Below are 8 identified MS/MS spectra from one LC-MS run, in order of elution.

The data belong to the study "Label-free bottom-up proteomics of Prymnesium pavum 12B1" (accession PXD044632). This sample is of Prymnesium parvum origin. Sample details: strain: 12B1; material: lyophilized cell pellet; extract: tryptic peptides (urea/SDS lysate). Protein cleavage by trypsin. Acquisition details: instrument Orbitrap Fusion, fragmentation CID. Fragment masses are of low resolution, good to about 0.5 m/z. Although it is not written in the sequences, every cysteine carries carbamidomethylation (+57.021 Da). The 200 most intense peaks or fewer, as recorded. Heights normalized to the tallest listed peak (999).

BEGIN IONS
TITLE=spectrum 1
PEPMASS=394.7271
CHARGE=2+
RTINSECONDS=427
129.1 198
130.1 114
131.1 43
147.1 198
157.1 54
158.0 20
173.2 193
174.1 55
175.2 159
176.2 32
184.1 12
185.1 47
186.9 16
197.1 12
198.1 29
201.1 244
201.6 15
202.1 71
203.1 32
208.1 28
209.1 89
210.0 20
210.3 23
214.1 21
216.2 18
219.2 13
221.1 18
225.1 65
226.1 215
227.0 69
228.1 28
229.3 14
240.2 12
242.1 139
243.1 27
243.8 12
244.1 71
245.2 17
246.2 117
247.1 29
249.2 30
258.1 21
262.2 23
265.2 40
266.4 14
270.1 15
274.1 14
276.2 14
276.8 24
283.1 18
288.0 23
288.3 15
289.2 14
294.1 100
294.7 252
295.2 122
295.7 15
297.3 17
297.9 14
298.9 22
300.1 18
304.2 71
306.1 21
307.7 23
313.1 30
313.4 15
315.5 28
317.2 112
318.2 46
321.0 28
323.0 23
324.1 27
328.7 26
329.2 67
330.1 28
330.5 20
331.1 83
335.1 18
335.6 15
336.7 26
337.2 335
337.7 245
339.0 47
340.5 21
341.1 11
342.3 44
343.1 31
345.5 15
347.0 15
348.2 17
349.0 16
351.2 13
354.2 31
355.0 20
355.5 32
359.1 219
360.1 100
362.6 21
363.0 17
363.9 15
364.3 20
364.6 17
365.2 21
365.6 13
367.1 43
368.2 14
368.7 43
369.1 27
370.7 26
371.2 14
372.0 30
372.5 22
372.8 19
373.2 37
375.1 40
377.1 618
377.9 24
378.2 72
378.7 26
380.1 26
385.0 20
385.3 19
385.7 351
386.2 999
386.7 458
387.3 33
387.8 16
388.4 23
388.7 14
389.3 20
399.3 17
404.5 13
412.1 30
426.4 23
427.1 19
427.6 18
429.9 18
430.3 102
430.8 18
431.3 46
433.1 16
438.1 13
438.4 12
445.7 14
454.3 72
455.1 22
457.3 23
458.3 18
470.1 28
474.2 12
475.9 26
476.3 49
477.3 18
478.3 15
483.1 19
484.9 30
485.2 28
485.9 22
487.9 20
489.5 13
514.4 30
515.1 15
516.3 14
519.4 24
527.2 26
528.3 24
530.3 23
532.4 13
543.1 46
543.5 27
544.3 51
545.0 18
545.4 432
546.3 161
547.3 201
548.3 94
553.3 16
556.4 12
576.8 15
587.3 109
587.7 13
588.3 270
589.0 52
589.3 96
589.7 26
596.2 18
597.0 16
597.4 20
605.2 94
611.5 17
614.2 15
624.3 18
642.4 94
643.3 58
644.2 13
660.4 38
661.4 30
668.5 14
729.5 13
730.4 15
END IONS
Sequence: DKDALVK [95%]
Source protein: Fibronectin type-III domain-containing protein (AB1Y20_005162, A0AB34J5E3); Protein's organism: Prymnesium parvum
Fragment assignments: 386.2 -> parent-H2O++ | 386.7 -> parent-NH3++ | 545.4 -> y5 | 337.2 -> y6++ | 359.1 -> b3 | 226.1 -> b2-H2O | 129.1 -> y1-H2O | 147.1 -> y1 | 546.3 -> y5 isotope | 246.2 -> y2 | 430.3 -> y4 | 642.4 -> b6 | 331.1 -> a3 | 244.1 -> b2

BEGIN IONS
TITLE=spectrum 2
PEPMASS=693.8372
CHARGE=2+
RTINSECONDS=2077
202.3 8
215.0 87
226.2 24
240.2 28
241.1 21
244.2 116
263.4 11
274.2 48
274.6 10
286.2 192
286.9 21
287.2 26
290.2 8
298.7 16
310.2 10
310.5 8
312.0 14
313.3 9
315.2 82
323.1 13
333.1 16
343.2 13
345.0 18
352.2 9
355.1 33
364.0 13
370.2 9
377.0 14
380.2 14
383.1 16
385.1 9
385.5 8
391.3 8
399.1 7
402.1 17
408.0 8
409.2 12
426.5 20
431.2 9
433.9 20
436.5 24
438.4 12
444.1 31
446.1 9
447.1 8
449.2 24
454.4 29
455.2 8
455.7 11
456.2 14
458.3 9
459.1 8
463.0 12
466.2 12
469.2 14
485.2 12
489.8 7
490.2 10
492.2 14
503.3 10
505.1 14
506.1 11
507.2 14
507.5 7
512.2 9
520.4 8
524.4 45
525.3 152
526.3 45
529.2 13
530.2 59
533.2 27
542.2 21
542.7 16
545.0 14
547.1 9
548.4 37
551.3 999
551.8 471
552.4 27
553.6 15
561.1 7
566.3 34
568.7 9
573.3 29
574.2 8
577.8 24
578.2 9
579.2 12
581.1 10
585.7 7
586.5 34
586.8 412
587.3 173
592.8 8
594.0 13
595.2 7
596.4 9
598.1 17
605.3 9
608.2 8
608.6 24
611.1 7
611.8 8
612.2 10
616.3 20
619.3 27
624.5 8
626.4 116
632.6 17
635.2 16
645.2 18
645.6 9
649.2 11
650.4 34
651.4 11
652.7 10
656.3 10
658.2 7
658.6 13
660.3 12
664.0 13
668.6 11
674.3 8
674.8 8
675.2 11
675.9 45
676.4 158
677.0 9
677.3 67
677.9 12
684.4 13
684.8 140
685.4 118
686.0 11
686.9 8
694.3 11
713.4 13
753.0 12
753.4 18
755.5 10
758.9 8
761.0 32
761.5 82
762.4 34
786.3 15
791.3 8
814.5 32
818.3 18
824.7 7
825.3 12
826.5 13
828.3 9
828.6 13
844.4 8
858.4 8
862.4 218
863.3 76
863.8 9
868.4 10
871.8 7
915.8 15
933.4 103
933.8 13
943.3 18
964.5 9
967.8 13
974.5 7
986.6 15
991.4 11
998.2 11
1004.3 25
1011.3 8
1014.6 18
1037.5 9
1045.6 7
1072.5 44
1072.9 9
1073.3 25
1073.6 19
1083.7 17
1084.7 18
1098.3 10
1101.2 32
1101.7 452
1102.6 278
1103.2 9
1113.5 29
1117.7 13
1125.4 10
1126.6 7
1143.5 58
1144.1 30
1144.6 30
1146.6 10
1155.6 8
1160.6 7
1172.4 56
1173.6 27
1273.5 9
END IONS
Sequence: DVAPAATSTEEAPK [99%]
Source protein: tRNA-binding domain-containing protein (AB1Y20_002728, A0AB34J9X1); Protein's organism: Prymnesium parvum
Fragment assignments: 551.3 -> y11++ | 1101.7 -> y11 | 586.8 -> y12++ | 1102.6 -> y11 isotope | 862.4 -> y8 | 286.2 -> b3 | 525.3 -> b6 | 684.8 -> parent-H2O++ | 244.2 -> y2 | 626.4 -> b7 | 933.4 -> y9 | 215.0 -> b2 | 315.2 -> y3 | 761.5 -> y7 | 863.3 -> y8 isotope | 1143.5 -> b12 | 526.3 -> b6 isotope | 1072.5 -> b11 | 762.4 -> y7 isotope | 814.5 -> b9 | 444.1 -> y4 | 573.3 -> y5 | 454.4 -> b5 | 226.2 -> y2-H2O | 574.2 -> y5 isotope

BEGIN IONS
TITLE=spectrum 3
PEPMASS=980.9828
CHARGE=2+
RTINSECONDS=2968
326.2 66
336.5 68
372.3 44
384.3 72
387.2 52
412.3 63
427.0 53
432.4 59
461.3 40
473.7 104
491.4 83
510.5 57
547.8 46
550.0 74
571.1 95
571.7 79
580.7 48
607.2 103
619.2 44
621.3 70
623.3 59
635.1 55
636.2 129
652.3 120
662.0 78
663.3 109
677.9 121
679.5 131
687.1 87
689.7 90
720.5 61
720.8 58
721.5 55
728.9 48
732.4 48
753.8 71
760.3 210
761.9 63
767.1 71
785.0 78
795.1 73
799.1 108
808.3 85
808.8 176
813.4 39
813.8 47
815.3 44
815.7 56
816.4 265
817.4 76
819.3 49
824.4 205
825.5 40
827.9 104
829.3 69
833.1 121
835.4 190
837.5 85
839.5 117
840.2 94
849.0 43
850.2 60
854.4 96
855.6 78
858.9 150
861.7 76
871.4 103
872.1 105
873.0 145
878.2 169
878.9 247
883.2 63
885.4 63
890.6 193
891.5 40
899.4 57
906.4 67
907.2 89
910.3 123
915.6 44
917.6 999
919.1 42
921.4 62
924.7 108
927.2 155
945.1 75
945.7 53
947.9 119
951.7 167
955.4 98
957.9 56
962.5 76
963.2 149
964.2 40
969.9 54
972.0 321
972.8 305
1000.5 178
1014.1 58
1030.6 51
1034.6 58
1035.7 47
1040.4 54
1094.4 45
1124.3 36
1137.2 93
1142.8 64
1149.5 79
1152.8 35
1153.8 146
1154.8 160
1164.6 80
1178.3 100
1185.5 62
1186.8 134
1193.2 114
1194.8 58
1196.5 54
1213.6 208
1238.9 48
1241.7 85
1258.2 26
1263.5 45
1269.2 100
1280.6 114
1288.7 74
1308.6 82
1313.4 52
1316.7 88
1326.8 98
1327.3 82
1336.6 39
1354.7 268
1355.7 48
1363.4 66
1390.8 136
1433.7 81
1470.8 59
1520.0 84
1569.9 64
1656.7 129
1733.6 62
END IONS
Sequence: RGNNEGGIESQVIGSSASAK [99%]
Source protein: Peptidase C1A papain C-terminal domain-containing protein (AB1Y20_006250, A0AB34J3G5); Protein's organism: Prymnesium parvum
Fragment assignments: 972.0 -> parent-H2O++ | 1354.7 -> b13 | 760.3 -> y16++ | 927.2 -> b9 | 1390.8 -> y15 | 1656.7 -> b17 | 910.3 -> b9-NH3 | 677.9 -> b13++ | 607.2 -> y7 | 571.1 -> b5 | 1316.7 -> y14-NH3 | 1241.7 -> b12 | 1520.0 -> y16 | 720.5 -> y8 | 1034.6 -> y11 | 899.4 -> a9 | 819.3 -> y9 | 1355.7 -> b13 isotope | 1035.7 -> y11 isotope | 1336.6 -> b13-H2O

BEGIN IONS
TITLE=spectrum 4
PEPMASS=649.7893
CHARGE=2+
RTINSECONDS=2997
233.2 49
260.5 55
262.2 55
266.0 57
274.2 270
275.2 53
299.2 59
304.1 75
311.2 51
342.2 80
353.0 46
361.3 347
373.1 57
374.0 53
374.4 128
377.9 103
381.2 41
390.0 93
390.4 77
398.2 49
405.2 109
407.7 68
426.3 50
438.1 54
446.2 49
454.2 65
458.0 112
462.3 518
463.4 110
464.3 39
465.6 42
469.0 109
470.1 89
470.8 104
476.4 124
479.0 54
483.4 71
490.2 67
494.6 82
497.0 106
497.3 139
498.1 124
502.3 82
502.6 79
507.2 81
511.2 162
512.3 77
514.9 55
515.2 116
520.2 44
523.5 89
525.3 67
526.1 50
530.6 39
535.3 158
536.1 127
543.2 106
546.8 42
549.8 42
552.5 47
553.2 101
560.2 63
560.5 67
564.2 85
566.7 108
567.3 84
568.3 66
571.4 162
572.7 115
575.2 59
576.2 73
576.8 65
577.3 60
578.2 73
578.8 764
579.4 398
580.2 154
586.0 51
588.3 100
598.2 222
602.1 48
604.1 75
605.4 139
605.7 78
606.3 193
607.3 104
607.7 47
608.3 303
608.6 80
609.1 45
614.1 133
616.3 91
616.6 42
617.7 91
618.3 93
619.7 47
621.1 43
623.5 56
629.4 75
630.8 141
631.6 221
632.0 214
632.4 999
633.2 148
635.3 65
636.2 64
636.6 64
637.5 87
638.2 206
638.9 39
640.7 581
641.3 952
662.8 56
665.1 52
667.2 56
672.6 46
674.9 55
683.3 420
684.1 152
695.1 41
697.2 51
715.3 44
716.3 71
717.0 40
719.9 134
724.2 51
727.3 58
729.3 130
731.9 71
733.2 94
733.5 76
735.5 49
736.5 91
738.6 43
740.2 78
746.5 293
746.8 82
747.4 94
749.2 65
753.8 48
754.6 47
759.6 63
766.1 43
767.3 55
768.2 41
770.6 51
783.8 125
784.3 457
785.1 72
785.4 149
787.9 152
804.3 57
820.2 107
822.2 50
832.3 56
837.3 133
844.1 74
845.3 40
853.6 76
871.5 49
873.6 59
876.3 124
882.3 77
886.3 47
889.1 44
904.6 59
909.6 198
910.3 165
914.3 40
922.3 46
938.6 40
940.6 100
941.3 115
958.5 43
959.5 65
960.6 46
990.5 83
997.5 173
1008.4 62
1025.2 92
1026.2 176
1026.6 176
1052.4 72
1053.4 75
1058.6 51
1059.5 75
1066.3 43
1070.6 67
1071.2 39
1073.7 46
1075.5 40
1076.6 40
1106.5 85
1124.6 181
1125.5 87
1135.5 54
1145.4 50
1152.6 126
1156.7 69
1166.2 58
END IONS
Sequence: NDCYNGITSVR [99%]
Source protein: Uncharacterized protein (AB1Y20_010481, A0AB34IRM0); Protein's organism: Prymnesium parvum
Fragment assignments: 632.4 -> y6 | 641.3 -> parent-H2O++ | 462.3 -> y4 | 361.3 -> y3 | 746.5 -> y7 | 274.2 -> y2 | 909.6 -> y8 | 1124.6 -> b10 | 535.3 -> b4-H2O or y9++ | 837.3 -> b7 | 463.4 -> y4 isotope | 553.2 -> b4 | 1125.5 -> b10 isotope | 1106.5 -> b10-H2O | 1008.4 -> b9-NH3 | 667.2 -> b5 | 724.2 -> b6

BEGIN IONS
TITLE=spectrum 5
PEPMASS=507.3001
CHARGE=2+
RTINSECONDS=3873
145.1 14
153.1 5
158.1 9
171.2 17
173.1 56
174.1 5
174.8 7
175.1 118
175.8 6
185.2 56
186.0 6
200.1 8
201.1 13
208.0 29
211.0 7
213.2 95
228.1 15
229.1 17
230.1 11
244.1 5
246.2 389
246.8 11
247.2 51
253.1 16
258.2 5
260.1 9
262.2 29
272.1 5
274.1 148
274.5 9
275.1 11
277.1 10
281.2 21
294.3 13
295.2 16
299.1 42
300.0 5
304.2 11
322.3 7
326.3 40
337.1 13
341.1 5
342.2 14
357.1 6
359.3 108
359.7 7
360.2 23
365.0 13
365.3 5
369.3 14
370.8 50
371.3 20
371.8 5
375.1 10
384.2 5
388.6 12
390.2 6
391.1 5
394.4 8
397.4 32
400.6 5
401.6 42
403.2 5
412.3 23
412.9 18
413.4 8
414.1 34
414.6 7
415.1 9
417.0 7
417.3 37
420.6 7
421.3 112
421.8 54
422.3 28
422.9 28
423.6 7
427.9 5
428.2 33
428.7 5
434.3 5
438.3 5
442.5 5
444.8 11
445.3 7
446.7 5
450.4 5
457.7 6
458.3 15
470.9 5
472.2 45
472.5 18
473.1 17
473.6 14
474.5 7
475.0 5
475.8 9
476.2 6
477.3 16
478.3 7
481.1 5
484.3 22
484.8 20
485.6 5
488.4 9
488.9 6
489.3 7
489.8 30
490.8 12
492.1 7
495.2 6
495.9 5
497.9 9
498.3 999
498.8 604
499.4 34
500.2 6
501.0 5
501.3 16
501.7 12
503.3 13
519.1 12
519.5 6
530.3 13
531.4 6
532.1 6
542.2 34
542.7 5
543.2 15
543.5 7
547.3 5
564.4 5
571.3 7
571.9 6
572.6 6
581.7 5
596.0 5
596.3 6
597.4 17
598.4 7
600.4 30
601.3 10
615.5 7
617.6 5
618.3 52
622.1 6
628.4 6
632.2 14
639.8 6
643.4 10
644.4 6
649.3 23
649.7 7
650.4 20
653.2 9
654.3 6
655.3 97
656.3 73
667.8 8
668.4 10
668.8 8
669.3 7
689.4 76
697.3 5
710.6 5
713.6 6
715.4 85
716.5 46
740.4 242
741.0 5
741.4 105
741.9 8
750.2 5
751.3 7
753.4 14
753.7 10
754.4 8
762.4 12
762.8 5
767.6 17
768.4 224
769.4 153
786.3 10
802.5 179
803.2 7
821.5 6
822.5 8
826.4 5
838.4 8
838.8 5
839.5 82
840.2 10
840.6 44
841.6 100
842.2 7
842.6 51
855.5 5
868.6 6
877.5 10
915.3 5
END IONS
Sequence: TATPLILER [98%]
Source protein: Myb-like domain-containing protein (AB1Y20_002753, A0AB34JCA4); Protein's organism: Prymnesium parvum
Fragment assignments: 498.3 -> parent-H2O++ | 246.2 -> a3 | 740.4 -> y6 | 274.1 -> b3 | 175.1 -> y1 | 421.3 -> y7++ | 841.6 -> y7 | 839.5 -> b8 | 173.1 -> b2 | 370.8 -> y6++ | 417.3 -> y3 | 484.3 -> b5

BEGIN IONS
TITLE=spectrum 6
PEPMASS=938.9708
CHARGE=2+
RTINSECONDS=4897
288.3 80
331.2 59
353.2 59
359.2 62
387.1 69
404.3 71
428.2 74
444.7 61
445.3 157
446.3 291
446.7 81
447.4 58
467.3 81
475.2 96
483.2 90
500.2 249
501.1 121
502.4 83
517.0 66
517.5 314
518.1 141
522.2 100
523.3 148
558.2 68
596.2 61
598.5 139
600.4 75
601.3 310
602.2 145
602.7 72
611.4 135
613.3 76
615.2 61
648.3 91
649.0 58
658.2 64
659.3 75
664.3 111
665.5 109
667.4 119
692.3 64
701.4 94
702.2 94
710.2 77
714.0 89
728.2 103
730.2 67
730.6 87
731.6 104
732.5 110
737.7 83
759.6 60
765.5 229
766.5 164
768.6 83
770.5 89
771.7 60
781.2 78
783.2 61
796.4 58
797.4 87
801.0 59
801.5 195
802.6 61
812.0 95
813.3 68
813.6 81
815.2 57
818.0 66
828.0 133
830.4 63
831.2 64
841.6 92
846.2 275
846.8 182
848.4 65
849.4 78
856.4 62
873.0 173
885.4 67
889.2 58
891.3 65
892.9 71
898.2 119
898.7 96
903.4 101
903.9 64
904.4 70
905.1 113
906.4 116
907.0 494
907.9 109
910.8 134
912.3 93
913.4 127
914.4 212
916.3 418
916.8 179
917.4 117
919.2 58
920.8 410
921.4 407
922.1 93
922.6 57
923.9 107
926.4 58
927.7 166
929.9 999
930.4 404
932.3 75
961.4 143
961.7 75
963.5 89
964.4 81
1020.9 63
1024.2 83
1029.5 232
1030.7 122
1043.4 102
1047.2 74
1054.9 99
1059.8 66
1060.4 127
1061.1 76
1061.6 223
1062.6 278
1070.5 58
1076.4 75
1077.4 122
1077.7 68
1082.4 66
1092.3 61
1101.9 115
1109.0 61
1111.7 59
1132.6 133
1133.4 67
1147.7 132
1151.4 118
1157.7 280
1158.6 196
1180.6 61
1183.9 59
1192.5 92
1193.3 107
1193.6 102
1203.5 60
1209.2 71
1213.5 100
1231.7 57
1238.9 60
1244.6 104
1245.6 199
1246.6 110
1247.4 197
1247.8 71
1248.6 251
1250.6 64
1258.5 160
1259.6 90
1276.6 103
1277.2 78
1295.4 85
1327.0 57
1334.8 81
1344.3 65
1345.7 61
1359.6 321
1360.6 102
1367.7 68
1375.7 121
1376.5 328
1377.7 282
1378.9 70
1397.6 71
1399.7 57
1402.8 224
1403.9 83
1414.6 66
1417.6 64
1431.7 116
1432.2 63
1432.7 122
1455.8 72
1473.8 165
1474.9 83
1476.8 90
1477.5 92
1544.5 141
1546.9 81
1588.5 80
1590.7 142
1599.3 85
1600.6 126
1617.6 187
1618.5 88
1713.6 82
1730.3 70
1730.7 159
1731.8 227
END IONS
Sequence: ANFAAGTSGALDAEGVNAIK [99%]
Source protein: Uncharacterized protein (AB1Y20_000543, A0AB34KAD5); Protein's organism: Prymnesium parvum
Fragment assignments: 929.9 -> parent-H2O++ | 916.3 -> y9 | 601.3 -> y6 | 1157.7 -> y12 | 1029.5 -> y10 | 1402.8 -> y15 | 1158.6 -> y12 isotope | 801.5 -> y8 | 1617.6 -> b18 | 1473.8 -> y16 | 1258.5 -> b14-H2O | 1730.7 -> b19 | 445.3 -> y4 | 602.2 -> y6 isotope | 961.4 -> b11 | 1544.5 -> y17 | 1432.7 -> b16 | 1244.6 -> y13 | 1276.6 -> b14 | 903.4 -> y19++ | 475.2 -> b5 | 1618.5 -> b18 isotope | 1474.9 -> y16 isotope | 1403.9 -> y15 isotope | 1076.4 -> b12 | 428.2 -> y4-NH3 | 1455.8 -> y16-H2O | 404.3 -> b4 | 387.1 -> b4-NH3 | 1414.6 -> b16-H2O | 1082.4 -> y11-H2O | 848.4 -> b10 | 692.3 -> a8 | 831.2 -> b10-NH3 | 830.4 -> b10-H2O | 802.6 -> y8 isotope | 615.2 -> b7-H2O | 1345.7 -> y14 | 331.2 -> y3

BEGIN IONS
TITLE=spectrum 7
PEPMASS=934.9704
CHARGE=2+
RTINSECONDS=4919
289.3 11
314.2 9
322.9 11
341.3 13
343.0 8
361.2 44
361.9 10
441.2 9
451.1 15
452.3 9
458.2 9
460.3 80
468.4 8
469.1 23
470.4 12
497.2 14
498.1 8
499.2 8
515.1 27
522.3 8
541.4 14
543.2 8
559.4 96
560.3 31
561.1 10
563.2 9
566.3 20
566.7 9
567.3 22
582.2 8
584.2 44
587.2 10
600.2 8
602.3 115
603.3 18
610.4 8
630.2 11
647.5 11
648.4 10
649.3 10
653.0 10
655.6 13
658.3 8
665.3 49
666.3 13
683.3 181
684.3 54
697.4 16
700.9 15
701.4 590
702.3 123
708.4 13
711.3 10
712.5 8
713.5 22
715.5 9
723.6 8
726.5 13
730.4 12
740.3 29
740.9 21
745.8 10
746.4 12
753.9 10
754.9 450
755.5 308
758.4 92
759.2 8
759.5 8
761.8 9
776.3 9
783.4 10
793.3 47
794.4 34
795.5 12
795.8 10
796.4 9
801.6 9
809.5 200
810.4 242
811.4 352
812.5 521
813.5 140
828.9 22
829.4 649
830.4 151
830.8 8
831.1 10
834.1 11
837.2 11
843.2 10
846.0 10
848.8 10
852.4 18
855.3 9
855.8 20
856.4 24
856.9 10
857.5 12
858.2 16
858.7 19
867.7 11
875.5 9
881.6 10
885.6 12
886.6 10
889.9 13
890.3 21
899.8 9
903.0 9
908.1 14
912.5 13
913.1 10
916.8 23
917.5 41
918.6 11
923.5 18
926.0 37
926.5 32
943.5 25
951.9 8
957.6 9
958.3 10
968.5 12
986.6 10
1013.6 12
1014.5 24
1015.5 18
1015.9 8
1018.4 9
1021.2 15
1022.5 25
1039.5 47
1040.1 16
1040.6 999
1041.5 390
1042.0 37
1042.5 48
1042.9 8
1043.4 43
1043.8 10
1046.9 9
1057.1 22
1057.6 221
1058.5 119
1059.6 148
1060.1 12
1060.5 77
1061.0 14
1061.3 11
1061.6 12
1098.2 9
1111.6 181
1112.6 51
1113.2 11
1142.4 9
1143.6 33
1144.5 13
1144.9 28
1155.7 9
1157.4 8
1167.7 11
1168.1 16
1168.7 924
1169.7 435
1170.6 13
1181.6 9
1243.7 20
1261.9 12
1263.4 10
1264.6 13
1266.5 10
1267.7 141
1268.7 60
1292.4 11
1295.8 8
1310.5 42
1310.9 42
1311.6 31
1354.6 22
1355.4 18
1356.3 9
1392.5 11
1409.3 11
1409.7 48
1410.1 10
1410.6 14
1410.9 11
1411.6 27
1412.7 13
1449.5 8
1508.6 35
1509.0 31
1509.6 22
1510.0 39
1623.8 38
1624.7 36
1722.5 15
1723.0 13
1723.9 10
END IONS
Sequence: ASSDPGSVGAPMPGVVVDVK [99%]
Source protein: pyruvate carboxylase (AB1Y20_022075, A0AB34JG84); Protein's organism: Prymnesium parvum
Fragment assignments: 1040.6 -> y10 | 1168.7 -> y12 | 829.4 -> b10 | 701.4 -> b8 | 812.5 -> y8 | 754.9 -> y16++ | 1169.7 -> y12 isotope | 1041.5 -> y10 isotope | 811.4 -> b10-H2O | 1057.6 -> b12 | 1111.6 -> y11 | 683.3 -> b8-H2O | 830.4 -> b10 isotope | 1267.7 -> y13 | 813.5 -> y8 isotope | 702.3 -> b8 isotope | 1058.5 -> b12 isotope | 602.3 -> b7 | 559.4 -> y5 | 758.4 -> b9 | 460.3 -> y4 | 1268.7 -> y13 isotope | 684.3 -> b8-H2O isotope | 1112.6 -> y11 isotope | 1409.7 -> b16 | 1039.5 -> b12-H2O | 584.2 -> b7-H2O | 1310.5 -> b15 | 926.0 -> parent-H2O++ | 1508.6 -> b17 | 560.3 -> y5 isotope | 740.3 -> b9-H2O | 515.1 -> b6 | 1411.6 -> y15 | 943.5 -> y9 | 1022.5 -> y10-H2O | 1354.6 -> y14 | 603.3 -> b7 isotope | 1412.7 -> y15 isotope | 759.2 -> b9 isotope

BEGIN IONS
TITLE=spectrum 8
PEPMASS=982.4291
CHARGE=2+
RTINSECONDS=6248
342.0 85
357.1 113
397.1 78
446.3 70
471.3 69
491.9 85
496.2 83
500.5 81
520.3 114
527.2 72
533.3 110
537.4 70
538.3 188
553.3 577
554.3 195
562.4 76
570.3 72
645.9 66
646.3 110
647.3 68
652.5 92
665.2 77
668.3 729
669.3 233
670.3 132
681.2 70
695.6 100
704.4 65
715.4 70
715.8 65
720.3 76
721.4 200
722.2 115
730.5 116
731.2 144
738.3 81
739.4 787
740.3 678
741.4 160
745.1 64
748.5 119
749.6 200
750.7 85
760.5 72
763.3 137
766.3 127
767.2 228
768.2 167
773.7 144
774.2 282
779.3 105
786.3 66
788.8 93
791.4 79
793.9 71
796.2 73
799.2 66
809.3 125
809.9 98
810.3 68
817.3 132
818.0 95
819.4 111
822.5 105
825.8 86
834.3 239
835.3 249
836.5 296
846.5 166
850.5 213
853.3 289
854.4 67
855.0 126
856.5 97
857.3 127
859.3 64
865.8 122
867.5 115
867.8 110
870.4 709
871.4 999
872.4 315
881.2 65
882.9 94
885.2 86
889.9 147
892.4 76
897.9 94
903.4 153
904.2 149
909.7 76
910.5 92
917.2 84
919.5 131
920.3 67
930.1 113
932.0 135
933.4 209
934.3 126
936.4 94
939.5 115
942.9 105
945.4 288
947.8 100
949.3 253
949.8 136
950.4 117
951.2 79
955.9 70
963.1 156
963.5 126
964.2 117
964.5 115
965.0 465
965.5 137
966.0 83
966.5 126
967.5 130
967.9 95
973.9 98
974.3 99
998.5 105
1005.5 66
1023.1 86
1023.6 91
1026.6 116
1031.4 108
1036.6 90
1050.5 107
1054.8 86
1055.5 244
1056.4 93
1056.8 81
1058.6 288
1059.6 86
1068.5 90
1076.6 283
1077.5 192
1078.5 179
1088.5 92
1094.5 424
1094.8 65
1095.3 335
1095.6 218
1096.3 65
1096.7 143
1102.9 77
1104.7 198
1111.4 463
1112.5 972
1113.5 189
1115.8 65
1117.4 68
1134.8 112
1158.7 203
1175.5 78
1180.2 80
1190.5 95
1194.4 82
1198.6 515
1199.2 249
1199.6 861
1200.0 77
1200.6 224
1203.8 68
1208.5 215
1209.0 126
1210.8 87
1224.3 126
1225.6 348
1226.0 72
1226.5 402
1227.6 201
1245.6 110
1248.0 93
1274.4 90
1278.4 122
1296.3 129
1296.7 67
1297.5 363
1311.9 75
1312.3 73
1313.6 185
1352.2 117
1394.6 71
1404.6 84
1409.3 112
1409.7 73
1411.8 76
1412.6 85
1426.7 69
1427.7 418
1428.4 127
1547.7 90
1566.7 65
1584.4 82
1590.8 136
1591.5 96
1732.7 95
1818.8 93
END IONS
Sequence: DASTYDLSGALMADGDFSK [90%]
Source protein: Pentapeptide repeat-containing protein (AB1Y20_009501, A0AB34K2C4); Protein's organism: Prymnesium parvum
Fragment assignments: 739.4 -> y7 | 668.3 -> y6 | 870.4 -> y8 | 553.3 -> y5 | 1198.6 -> y12 | 1111.4 -> y11 | 1094.5 -> b11 | 1225.6 -> b12 | 853.3 -> b8 or y8-NH3 | 835.3 -> b8-H2O | 669.3 -> y6 isotope | 554.3 -> y5 isotope | 538.3 -> b5 | 965.5 -> y9-H2O | 766.3 -> b7 | 520.3 -> b5-H2O | 357.1 -> b4-H2O | 496.2 -> y4 | 738.3 -> a7 | 892.4 -> b9-H2O | 1409.7 -> y14-NH3 | 1394.6 -> b14-NH3 | 1426.7 -> y14 | 1296.7 -> b13